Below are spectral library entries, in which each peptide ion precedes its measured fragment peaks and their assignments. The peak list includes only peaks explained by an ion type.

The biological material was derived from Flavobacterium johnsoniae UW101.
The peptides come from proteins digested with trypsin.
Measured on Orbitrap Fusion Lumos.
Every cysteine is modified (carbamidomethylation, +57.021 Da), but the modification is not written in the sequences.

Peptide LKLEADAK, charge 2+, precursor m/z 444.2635
129.1019(999) <y1-H2O>
130.0862(30) <y1-NH3>
147.1125(100) <y1>
200.1391(46) <y2-H2O>
201.1236(34) <y2-NH3>
215.1380(30) <int LE-CO>
218.1498(380) <y2>
225.1592(29) <b2-NH3>
242.1861(73) <b2>
243.1335(58) <int LE>
333.1776(67) <y3>
387.7222(80) <y7^2>
404.2133(93) <y4>
429.1975(57) <int LEAD>
515.2456(41) <y5-H2O>
533.2569(78) <y5>
628.3303(38) <y6-H2O>
646.3408(527) <y6>
774.4343(95) <y7>
Match confidence: high, 99%

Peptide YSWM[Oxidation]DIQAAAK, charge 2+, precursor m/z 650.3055
129.1019(209) <y1-H2O>
130.0861(150) <y1-NH3>
136.0755(866) <Y immonium>
147.1125(279) <y1>
159.0915(999) <W immonium>
201.1230(84) <y2-NH3>
218.1497(260) <y2>
223.1077(381) <a2>
246.1237(181) <int SW-CO>
251.1026(152) <b2>
274.1198(223) <int SW>
289.1870(175) <y3>
360.2245(303) <y4>
419.1721(143) <b3-H2O>
488.2827(289) <y5>
504.2088(103) <int M[Oxidation]DIQ>
516.7461(205) <y9-NH3^2>
525.2599(166) <y9^2>
601.3669(360) <y6>
716.3937(739) <y7>
799.4318(540) <y8-CH4SO>
863.4294(736) <y8>
985.5108(186) <y9-CH4SO>
1049.5074(148) <y9>
Match confidence: high, 99%

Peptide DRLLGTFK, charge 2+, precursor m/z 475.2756
120.0802(964) <F immonium>
129.1016(828) <y1-H2O>
130.0857(645) <y1-NH3>
147.1122(999) <y1>
255.1080(208) <b2-NH3>
272.1361(106) <b2>
294.1803(288) <y2>
417.7632(307) <y7^2>
466.2713(136) <precursor-H2O^2>
466.7726(138) <precursor-H2O^2 iso1>
498.3026(195) <b4>
555.3245(152) <b5>
628.3737(212) <a6>
638.3604(280) <b6-H2O>
656.3715(486) <b6>
775.4426(681) <a7>
803.4406(411) <b7>
Match confidence: high, 99%

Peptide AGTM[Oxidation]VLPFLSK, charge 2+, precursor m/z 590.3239
120.0803(358) <F immonium>
129.1014(269) <y1-H2O>
147.1120(212) <y1>
234.1442(381) <y2>
347.2270(213) <y3>
358.2115(256) <int LPF>
359.1377(474) <b4-H2O>
704.4312(928) <y6>
803.5004(999) <y7>
Match confidence: high, 99%